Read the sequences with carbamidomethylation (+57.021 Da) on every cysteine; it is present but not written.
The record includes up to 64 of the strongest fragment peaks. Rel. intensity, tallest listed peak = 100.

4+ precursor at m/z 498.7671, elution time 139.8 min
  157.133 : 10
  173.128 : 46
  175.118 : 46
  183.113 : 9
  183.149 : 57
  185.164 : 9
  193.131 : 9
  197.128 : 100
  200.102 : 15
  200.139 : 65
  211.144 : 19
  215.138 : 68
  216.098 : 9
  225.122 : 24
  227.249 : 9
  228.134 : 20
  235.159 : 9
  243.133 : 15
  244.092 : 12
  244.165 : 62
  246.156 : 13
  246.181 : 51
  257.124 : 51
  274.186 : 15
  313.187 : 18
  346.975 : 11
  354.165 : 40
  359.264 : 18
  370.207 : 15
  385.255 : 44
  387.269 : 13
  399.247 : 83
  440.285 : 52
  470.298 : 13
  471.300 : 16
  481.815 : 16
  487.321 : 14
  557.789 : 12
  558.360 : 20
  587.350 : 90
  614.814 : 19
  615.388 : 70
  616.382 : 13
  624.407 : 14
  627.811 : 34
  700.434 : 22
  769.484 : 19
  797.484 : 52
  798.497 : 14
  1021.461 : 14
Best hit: EIELKDKFENMGAQLVK
ID confidence: very likely, 90%
Mass error: -0.2 ppm; Bond coverage: 6 of 16; Neutral mass: 1991.039 Da; Order not fixed by the main ion series: E1-I2, E3-M11, V16-K17
Fragment matches: y2 +VK 246.181, y3 +L 359.264, y4 +Q 487.321, y4++ 244.165, y5 +A 558.360, y6 +G 615.388, b2 +EI 243.133, y4-NH3 470.298, b2-H2O 225.122, b3-H2O 354.165, b9-H2O++ 557.789, b10-H2O++ 614.814, a2 215.138, internal GAQ 257.124, internal AQL 313.187, internal GAQL 370.207

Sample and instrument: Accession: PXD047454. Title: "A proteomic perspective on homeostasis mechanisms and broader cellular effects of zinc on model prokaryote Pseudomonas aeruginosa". Taxon: Pseudomonas aeruginosa PAO1. Sample details: material: cells; medium: M9 minimal medium; time: 16 h (mid-log phase). Proteolytic enzyme: trypsin. The peptides were measured on Q Exactive.